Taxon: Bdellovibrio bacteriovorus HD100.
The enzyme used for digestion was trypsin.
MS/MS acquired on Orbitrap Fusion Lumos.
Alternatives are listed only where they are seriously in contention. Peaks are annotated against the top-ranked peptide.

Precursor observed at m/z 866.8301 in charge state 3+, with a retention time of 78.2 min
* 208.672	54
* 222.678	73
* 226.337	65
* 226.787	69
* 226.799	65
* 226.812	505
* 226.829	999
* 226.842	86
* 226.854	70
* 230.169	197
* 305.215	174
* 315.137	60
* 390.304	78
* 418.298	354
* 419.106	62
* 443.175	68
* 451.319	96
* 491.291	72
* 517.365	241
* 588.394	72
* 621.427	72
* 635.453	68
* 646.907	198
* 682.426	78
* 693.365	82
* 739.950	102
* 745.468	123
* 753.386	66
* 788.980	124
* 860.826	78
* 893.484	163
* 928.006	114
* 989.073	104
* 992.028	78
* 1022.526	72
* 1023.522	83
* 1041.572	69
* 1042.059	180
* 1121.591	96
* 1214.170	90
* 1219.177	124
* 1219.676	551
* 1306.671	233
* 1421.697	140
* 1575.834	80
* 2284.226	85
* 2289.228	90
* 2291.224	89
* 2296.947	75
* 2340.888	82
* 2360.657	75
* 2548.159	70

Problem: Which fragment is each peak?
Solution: tag ion = 305.215; a1 = 390.304; b1 = 418.298; b2 = 517.365; b6(2+) = 646.907; b7(2+) = 682.426; y7 = 693.365; b4 = 745.468; b9(2+) = 788.980; precursor-H2O(3+) = 860.826; y9 = 893.484; b13(2+) = 989.073; y16(2+) = 992.028; y10 = 1022.526; y10 M+1 = 1023.522; y17(2+) = 1041.572; y11 = 1121.591; y13 = 1306.671; y14 = 1421.697

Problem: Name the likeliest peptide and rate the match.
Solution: (+304.21)-LVVEK(+304.21)DANVESLAFATGAR [firm, 99%]

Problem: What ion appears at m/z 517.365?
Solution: The ion observed at m/z 517.365 is b2. It represents the first 2 residues (LV), charge 1+.

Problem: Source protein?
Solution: Transport protein involved in the [Fe-S] cluster assembly (sufD, Q6MRA4), residues 227 to 245.

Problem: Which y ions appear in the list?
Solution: y7, y9, y10, y11, y13, y14, y16 and y17.